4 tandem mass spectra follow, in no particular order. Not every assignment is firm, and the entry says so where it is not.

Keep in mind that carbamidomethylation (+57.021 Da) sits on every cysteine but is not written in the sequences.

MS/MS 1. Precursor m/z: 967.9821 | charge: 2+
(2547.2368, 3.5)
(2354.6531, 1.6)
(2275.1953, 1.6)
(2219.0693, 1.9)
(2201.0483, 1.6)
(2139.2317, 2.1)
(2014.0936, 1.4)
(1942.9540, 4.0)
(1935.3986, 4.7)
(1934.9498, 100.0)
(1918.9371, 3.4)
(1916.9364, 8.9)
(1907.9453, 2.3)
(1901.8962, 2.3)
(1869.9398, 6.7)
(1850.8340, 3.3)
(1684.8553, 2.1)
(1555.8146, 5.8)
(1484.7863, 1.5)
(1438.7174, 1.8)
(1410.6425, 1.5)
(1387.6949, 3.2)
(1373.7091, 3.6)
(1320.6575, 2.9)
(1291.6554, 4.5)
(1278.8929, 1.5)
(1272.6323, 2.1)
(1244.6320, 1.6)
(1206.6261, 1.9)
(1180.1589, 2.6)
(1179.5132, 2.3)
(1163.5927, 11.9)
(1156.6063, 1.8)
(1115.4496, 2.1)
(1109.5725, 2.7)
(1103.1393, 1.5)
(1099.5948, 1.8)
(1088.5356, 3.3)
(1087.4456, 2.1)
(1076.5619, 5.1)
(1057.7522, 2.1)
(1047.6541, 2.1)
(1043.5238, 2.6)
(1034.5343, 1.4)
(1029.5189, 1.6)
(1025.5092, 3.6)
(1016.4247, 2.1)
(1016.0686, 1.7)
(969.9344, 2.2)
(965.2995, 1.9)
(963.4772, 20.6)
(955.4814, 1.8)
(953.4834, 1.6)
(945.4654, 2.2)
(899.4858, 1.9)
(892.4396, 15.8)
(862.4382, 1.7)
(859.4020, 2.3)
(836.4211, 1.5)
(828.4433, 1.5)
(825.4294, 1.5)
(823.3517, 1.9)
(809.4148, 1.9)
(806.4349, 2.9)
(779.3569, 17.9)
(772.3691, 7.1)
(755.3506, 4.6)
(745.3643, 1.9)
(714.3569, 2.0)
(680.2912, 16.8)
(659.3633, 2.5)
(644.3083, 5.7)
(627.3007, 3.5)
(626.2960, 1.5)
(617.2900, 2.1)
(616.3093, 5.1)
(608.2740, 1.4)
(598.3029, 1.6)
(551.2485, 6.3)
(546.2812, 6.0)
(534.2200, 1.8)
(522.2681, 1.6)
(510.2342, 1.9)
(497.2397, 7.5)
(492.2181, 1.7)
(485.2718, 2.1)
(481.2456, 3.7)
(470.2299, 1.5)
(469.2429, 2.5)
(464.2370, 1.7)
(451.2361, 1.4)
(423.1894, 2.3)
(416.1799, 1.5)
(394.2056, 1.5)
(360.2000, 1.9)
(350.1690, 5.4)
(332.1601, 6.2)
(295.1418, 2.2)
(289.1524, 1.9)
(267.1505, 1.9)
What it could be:
- YSVFFQSLAIVEQEM[+15.9949]K (very strong)
Theoretical neutral mass: 1933.9496 Da
Stretches of unproven order: Y1-S2, E14-K16
Fragment annotation:
m/z 332.1601: b3-H2O
m/z 350.1690: b3
m/z 423.1894: y3
m/z 469.2429: a4
m/z 481.2456: internal SVFF
m/z 497.2397: b4
m/z 510.2342: internal FFQS
m/z 522.2681: internal VFFQ
m/z 534.2200: y4-NH3
m/z 551.2485: y4
m/z 616.3093: a5
m/z 626.2960: b5-H2O
m/z 644.3083: b5
m/z 680.2912: y5
m/z 772.3691: b6
m/z 779.3569: y6
m/z 828.4433: y7-CH4SO
m/z 859.4020: b7
m/z 892.4396: y7
m/z 899.4858: y8-CH4SO
m/z 945.4654: y8-H2O
m/z 963.4772: y8
m/z 1025.5092: b9-H2O
m/z 1043.5238: b9
m/z 1076.5619: y9
m/z 1099.5948: y10-CH4SO
m/z 1156.6063: b10
m/z 1163.5927: y10
m/z 1291.6554: y11
m/z 1438.7174: y12
m/z 1684.8553: y14
m/z 1934.9498: precursor

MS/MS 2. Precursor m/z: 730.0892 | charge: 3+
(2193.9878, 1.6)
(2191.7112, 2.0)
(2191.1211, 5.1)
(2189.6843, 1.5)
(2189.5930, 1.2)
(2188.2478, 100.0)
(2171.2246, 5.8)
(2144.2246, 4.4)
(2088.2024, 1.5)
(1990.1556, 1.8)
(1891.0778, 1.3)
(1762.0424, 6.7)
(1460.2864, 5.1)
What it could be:
- TPVEPEVAIHRIRITLTSR (weak)
Fragment annotation:
m/z 1762.0424: y15
m/z 1891.0778: y16
m/z 1990.1556: y17
m/z 2188.2478: precursor

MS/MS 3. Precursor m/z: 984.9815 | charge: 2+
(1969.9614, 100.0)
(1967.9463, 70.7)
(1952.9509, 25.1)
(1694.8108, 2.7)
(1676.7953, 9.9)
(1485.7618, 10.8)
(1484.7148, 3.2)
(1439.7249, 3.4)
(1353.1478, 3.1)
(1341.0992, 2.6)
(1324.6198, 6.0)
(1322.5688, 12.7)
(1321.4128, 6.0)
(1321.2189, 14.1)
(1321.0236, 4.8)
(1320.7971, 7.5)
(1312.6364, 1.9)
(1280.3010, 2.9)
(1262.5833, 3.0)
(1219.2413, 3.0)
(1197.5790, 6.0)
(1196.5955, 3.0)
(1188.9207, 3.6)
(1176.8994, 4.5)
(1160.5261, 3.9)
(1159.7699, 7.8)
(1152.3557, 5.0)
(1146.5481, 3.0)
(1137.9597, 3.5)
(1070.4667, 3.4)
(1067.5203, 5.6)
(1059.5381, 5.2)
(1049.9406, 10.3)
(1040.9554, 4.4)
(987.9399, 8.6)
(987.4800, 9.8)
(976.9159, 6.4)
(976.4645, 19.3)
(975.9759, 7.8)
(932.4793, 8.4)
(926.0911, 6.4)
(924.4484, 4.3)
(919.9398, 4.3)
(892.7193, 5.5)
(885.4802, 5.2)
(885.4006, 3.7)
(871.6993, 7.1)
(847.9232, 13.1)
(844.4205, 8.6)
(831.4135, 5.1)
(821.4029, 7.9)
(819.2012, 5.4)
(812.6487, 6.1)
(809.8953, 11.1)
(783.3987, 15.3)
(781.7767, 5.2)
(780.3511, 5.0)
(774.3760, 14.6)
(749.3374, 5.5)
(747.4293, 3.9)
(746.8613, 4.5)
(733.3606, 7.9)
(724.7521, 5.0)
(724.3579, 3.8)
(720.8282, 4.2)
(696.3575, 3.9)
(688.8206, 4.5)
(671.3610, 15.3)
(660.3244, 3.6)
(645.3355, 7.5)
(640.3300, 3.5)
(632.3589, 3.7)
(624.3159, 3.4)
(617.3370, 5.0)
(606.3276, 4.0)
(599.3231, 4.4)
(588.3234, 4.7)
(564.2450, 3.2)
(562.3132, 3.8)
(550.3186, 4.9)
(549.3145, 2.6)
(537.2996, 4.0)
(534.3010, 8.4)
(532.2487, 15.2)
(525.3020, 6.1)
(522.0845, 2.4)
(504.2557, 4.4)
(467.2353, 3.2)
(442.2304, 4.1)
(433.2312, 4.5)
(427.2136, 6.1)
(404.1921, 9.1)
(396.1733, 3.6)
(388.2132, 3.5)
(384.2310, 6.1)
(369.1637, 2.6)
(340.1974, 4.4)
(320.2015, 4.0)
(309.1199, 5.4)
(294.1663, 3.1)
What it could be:
- FQQQLEQLNSM[+15.9949]GFINR (strong)
Theoretical neutral mass: 1967.9523 Da
Stretches of unproven order: F1-Q3, L8-M11, F13-R16
Fragment annotation:
m/z 404.1921: b3
m/z 504.2557: a4
m/z 532.2487: b4
m/z 549.3145: y4
m/z 606.3276: y5
m/z 617.3370: a5
m/z 645.3355: b5
m/z 774.3760: b6
m/z 783.3987: y13²⁺
m/z 885.4006: b7-NH3
m/z 975.9759: precursor-H2O²⁺
m/z 976.4645: precursor-NH3²⁺
m/z 1067.5203: y9
m/z 1324.6198: y11
m/z 1676.7953: y14-NH3

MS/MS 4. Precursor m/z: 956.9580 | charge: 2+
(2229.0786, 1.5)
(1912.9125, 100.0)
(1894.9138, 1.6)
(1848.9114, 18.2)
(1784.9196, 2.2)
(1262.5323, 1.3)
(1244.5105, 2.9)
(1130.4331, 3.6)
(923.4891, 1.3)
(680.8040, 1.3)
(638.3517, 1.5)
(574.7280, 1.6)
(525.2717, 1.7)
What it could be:
- SSM[+15.9949]VTM[+15.9949]AHLADVLSFSGK (weak)
Fragment annotation:
m/z 525.2717: y5
m/z 638.3517: y6
m/z 923.4891: y9
m/z 1912.9125: precursor

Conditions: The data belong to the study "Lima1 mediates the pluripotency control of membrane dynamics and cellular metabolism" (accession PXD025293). Species sampled: Mus musculus. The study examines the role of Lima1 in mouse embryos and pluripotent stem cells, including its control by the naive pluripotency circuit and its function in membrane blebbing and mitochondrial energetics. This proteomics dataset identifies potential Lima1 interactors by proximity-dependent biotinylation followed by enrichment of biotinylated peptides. Cleavage enzyme: trypsin. What were the spectra measured on? timsTOF Pro. Multiply charged fragments may be listed at their singly charged m/z, since the data were charge-deconvoluted.